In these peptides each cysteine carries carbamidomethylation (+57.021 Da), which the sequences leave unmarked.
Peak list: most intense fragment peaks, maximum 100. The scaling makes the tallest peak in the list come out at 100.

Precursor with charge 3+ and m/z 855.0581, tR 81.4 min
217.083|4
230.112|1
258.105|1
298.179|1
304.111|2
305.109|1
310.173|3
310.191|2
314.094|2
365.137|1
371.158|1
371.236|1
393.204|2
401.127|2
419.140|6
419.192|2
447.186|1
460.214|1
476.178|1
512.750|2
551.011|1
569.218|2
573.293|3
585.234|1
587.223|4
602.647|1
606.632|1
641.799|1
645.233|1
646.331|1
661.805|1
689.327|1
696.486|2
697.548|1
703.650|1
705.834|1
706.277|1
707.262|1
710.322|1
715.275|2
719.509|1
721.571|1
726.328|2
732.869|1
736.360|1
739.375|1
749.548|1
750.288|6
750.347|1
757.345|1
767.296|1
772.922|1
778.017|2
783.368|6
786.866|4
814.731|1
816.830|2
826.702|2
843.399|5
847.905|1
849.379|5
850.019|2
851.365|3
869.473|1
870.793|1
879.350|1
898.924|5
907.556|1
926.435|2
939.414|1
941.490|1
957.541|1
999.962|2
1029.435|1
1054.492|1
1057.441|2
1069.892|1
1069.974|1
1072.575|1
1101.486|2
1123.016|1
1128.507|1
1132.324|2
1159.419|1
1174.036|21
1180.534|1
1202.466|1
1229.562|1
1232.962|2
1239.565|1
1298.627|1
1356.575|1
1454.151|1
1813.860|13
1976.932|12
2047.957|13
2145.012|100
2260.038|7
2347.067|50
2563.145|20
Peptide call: SESDPAYQLYQDAANSLREDYK, firm, 99%
Modified residues: none
Formula: C110H163N29O42
Intensity explained: 73%
Cleavages seen: 11 of 21
Protein match: Protein disulfide-isomerase A4 (PDIA4, Q29RV1)
Location: 313-334
Labelled peaks:
310.173: y2
512.750: y8^2+
786.866: y13^2+
843.399: y14^2+
1813.860: y15
1976.932: y16
2047.957: y17
2145.012: y18
2260.038: y19
2347.067: y20
1174.036: y20^2+
217.083: b2
304.111: b3
419.140: b4
587.223: b6
750.288: b7
1069.974: b19^2+
898.924: y15-NH3^2+
1229.562: y21-H2O^2+
401.127: b4-H2O
569.218: b6-H2O
849.379: precursor-NH3^3+
2563.145: precursor
258.105: DAA internal
447.186: DPAY internal
460.214: PAYQ internal
736.360: PAYQLY internal

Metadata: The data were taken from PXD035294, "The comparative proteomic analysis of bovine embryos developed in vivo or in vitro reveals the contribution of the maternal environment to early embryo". In terms of species, the sample is from Bos taurus. Sample conditions: material: pool of 4 embryos; time: 4-6 cell stage. Proteins were digested with trypsin. MS/MS acquired on timsTOF.